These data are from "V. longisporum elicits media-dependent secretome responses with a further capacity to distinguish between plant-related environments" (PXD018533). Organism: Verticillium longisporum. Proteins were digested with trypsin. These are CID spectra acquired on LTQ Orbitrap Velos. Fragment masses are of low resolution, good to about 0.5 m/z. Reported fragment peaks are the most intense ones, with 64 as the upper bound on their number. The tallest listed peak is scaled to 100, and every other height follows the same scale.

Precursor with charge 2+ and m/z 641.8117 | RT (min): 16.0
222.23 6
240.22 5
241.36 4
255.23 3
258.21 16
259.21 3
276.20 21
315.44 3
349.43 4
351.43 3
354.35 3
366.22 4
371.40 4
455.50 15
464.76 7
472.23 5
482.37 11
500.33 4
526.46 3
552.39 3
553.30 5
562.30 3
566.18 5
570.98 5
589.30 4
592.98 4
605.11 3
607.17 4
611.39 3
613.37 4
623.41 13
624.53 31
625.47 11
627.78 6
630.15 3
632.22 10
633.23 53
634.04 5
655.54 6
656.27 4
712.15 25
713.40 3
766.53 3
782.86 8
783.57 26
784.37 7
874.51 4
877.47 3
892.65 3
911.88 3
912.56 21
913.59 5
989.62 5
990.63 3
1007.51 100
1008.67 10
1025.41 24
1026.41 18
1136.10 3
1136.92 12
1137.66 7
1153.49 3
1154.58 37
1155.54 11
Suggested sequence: KQ(+0.98)IEAGTYDEK
Assignment confidence: 0.98
Other candidates: none close
Modifications: deamidation on Q2; Molecular formula: C55H87N13O22; Theoretical neutral mass: 1281.6089 Da; Mass error: -0.0 ppm; Share of listed intensity explained: 64%; Residues the ladder does not order: G6-Y8, E10-K11
Ion assignments: 1007.51: b_9, 633.23: precursor-H2O²⁺, 1154.58: y_10, 783.57: y_7, 712.15: y_6, 1025.41: y_9, 276.20: y_2, 912.56: y_8, 1026.41: y_9 isotope, 258.21: b_2, 1155.54: y_10 isotope, 482.37: b_4-H2O, 1008.67: b_9 isotope, 472.23: a_4, 913.59: y_8 isotope, 989.62: b_9-H2O, 240.22: b_2-H2O, 553.30: b_5-H2O, 371.40: b_3, 500.33: b_4, 874.51: b_8-H2O, 892.65: b_8, 611.39: b_6-NH3, 354.35: b_3-NH3